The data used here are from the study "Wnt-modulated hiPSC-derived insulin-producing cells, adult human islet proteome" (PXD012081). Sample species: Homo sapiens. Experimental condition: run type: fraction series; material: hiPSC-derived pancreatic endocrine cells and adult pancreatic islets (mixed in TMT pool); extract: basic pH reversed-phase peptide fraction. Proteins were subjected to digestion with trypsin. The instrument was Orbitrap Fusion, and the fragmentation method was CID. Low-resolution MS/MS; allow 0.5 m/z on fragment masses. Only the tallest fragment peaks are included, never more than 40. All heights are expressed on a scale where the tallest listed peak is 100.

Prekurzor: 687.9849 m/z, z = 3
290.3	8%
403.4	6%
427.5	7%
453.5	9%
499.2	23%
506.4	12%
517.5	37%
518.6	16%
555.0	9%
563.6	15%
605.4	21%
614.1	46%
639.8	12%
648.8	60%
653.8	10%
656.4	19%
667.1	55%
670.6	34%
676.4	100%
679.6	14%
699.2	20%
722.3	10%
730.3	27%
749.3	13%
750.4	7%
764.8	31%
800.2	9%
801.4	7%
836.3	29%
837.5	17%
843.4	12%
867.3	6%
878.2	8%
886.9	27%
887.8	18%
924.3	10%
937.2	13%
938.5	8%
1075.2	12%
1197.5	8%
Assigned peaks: y2 +DR (290.3) | y3 +I (403.4) | y4 +N (517.5) | y6 +TM (749.3) | y8 +TS (937.2) | y11(2+) +NC(+57.02)E (670.6) | b2 +(+229.16)-YI (506.4) | b4 +SE (722.3) | b7(2+) +NC(+57.02)E (563.6) | b13(2+) (886.9) | y4-18 (499.2) | y10(2+) or b8(2+) (614.1) | y7 or b5 (836.3) | y4 M+1 (518.6) | y6 M+1 (750.4)
ID: (+229.16)-YISENC(+57.02)ETSTMNIDR
Estimated confidence: confident, 99%
Could also be: nothing close
Modified residues: a TMT 6/10/11-plex tag on the N-terminus and carbamidomethylation on C6
Chemical formula: C81[13C]4H137N22[15N]O32S2
Theoretical neutral mass: 2060.9346 Da
Intensity explained: 37%
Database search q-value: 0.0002
Species: Homo sapiens
Observed mass: 2060.933 Da